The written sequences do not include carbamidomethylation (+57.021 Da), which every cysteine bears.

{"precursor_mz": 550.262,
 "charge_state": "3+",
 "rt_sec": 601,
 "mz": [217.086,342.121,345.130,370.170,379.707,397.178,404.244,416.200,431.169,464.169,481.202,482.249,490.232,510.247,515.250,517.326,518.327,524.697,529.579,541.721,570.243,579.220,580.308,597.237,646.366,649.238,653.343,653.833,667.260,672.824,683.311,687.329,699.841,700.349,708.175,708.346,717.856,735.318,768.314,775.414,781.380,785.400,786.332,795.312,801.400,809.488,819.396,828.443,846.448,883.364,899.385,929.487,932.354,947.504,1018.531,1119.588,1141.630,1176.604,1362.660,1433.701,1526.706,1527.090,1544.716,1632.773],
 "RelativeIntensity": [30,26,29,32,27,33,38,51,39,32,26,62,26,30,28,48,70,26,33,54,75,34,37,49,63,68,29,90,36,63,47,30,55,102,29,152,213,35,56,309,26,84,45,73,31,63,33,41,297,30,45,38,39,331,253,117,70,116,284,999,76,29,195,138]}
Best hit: SQAGEGTATAEEIKEK (prob. 0.90)
PTMs: none
Chemical formula: C67H113N19O29
Matched intensity: 61%
Protein: Iron-sulfur cluster biogenesis chaperone, mitochondrial (PDIGIT_LOCUS10318, A0A9W4UK86)
Observed mass: 1647.764 Da
Interpreted peaks: 379.707 y6-NH3++, 404.244 y3, 517.326 y4, 646.366 y5, 653.343 y12++, 672.824 y13-H2O++, 687.329 b14++, 708.346 y14-H2O++, 775.414 y6, 781.380 y15++, 786.332 b9-NH3, 828.443 y7-H2O, 846.448 y7, 929.487 y8-H2O, 947.504 y8, 1018.531 y9, 1119.588 y10, 1176.604 y11, 1362.660 y13, 1433.701 y14, 1544.716 y15-NH3

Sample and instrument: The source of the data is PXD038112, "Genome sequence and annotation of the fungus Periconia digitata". Species: Periconia digitata. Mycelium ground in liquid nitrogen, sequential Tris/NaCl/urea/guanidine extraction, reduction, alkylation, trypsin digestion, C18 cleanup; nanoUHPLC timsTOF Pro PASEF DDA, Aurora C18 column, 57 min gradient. Peptides were produced with trypsin as the protease. Run on timsTOF Pro.